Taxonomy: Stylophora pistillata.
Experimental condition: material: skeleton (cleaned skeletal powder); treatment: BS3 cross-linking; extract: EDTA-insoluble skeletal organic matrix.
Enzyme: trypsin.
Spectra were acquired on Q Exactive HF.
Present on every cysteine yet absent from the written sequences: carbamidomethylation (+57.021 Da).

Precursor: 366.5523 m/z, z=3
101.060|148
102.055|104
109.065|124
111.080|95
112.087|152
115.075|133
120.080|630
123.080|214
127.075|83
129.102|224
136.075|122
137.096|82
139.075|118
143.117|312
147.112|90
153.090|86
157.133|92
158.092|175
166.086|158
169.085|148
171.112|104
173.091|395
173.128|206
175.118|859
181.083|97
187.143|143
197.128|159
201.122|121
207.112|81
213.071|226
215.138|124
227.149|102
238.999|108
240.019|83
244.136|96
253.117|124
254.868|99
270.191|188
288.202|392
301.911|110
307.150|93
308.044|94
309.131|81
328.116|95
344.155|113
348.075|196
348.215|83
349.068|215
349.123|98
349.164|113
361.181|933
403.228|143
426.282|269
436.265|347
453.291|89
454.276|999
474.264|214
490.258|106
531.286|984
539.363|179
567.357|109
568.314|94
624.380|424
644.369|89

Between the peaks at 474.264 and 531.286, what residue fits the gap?
They sit 57.022 apart, and that matches glycine (G) (residue mass 57.021).

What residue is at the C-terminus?
Arginine, written R.

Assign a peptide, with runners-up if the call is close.
1. RIPSIGIGER [confident, 99%]

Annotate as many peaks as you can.
454.28 [b4]; 531.29 [y5]; 361.18 [y3]; 175.12 [y1]; 624.38 [b6]; 436.27 [b4-H2O]; 143.12 [int. IG-CO]; 426.28 [a4]; 474.26 [y4]; 173.13 [int. SI-CO]; 270.19 [b2]; 539.36 [a5]; 158.09 [y1-NH3]; 112.09 [immonium R-NH3]; 201.12 [int. SI]; 344.16 [y3-NH3]; 567.36 [b5]; 102.06 [immonium E]; 171.11 [int. IG]; 644.37 [y6]

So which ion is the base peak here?
The ion b4 gives the peak at m/z 454.276; it corresponds to the first 4 residues (RIPS), charge 1+.